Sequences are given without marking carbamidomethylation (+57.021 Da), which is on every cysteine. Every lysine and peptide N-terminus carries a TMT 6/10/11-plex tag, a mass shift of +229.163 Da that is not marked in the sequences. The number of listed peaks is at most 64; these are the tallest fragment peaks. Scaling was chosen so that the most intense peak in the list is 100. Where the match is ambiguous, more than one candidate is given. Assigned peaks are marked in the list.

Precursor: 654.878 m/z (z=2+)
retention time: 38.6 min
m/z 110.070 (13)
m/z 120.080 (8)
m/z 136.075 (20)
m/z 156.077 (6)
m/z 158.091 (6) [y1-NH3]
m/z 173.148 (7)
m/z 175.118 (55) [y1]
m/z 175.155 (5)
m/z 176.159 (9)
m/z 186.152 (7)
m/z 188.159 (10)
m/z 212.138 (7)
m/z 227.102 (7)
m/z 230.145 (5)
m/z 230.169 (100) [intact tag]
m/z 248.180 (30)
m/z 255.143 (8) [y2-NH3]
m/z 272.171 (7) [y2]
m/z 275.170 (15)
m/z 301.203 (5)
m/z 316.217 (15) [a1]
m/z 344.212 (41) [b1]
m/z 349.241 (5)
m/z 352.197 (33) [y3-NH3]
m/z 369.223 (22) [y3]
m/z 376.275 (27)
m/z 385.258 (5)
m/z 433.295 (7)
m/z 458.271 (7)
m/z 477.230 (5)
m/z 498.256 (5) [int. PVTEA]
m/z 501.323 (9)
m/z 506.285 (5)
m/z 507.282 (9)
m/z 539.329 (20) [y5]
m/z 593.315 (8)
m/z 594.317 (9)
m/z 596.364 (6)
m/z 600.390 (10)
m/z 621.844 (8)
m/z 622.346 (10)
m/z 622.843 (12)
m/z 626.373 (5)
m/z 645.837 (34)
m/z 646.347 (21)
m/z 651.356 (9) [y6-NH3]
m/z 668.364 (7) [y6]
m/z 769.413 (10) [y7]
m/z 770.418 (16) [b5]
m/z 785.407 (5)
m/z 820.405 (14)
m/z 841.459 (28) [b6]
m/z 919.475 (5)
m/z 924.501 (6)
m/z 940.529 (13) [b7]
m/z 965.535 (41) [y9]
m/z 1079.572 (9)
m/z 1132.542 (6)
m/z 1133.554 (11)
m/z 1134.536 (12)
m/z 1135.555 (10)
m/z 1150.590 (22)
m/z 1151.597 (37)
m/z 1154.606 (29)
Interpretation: NPVTEAVPPR (high, 99%)
Modified residues: only the fixed ones; Chemical formula: C55[13C]4H98N15[15N]O17; Calculated monoisotopic mass: 1307.7400 Da; Explained intensity: 45%; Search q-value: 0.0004; Protein: Probable ATP-dependent RNA helicase DDX10 (Ddx10, Q80Y44); Organism: Mus musculus; Measured neutral mass: 1307.741 Da; Order not fixed by the main ion series: P2-V3

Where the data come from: Organisms in this study: Homo sapiens and Mus musculus. Sample conditions: method: TMT isobaric labelling, high pH reversed-phase fractionation, nanoLC-MS/MS DDA; fraction: fraction 7. The protein sample was treated with trypsin for digestion. MS2 fragmentation method: HCD.